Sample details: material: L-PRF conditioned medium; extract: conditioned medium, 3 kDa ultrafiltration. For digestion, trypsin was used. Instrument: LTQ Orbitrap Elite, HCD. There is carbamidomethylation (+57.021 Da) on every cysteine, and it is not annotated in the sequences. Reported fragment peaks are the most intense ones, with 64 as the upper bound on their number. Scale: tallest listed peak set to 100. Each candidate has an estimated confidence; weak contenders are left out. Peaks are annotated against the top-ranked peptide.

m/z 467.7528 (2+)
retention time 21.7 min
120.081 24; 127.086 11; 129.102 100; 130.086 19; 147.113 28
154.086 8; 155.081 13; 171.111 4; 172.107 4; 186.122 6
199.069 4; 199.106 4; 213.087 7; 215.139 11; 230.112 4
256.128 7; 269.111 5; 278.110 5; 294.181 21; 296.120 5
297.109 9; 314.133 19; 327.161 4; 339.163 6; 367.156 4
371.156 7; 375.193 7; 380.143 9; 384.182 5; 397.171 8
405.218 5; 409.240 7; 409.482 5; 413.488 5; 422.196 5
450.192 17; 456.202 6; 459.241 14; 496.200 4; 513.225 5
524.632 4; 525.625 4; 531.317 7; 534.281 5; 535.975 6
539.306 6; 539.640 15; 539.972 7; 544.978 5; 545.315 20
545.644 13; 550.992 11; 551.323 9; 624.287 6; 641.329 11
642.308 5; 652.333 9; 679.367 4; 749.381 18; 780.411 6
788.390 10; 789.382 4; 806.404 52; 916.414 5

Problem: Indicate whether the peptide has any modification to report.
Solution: None to report.

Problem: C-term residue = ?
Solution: Lysine [K].

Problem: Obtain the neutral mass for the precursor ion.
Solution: The value is 933.491 Da, the product of (m/z − 1.00728) and 2.

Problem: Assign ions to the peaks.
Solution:
147.11	y1 +K
294.18	y2 +F
652.33	y5 +TQE
749.38	y6 +P
375.19	y6++
806.40	y7 +G
186.12	b2 +KG
641.33	b6
788.39	b7 +F
129.10	y1-H2O
130.09	y1-NH3
405.22	y3-H2O
789.38	y7-NH3
624.29	b6-NH3
459.24	p-NH3++
256.13	GPT internal
120.08	Imm-F

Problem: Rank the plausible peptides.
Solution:
#1 KGPTQEFK (secure)

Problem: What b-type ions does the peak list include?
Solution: b2, b6 and b7.

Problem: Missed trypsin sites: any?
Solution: Yes: after K1 (1 in all).